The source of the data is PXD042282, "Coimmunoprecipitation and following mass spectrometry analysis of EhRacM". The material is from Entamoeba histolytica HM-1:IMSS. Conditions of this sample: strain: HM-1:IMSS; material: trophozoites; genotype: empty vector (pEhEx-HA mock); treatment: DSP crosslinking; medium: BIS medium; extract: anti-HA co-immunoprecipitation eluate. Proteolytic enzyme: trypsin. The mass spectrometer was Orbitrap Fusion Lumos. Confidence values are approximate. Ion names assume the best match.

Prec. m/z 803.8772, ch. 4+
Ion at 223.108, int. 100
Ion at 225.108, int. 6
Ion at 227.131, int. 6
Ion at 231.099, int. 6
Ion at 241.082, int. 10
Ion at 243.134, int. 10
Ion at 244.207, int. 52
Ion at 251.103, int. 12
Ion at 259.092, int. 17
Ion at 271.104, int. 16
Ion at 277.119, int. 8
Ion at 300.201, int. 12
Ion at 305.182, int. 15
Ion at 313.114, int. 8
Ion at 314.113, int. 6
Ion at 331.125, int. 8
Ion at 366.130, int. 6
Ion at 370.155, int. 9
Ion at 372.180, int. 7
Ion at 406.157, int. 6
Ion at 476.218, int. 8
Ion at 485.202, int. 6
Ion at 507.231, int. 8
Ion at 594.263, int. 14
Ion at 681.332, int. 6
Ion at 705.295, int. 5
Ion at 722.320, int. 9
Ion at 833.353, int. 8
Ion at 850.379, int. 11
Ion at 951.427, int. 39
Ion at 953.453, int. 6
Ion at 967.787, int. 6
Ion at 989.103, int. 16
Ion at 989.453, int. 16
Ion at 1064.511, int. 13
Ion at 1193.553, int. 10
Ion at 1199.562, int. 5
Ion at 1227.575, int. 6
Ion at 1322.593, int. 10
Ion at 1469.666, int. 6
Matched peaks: y2 at 271.10, b3-H2O at 313.11, b3 at 331.13, y8(2+) at 476.22, y4 at 507.23, y5 at 594.26, y6-NH3 at 705.30, y6 at 722.32, y7-NH3 at 833.35, y7 at 850.38, y8 at 951.43, y9 at 1064.51, y10 at 1193.55, y20(2+) at 1199.56, y11 at 1322.59, y12 at 1469.67
Candidate peptides:
* NSEEELIEEQKLETAFEEITQQSHVHD	90%
Modified residues: none; Precursor mass error: +0.1 ppm; Share of listed intensity explained: 34%; Cleavages seen: 12 of 26; Protein match: Malate dehydrogenase (EHI_152670, C4LSV1); Taxon: Entamoeba histolytica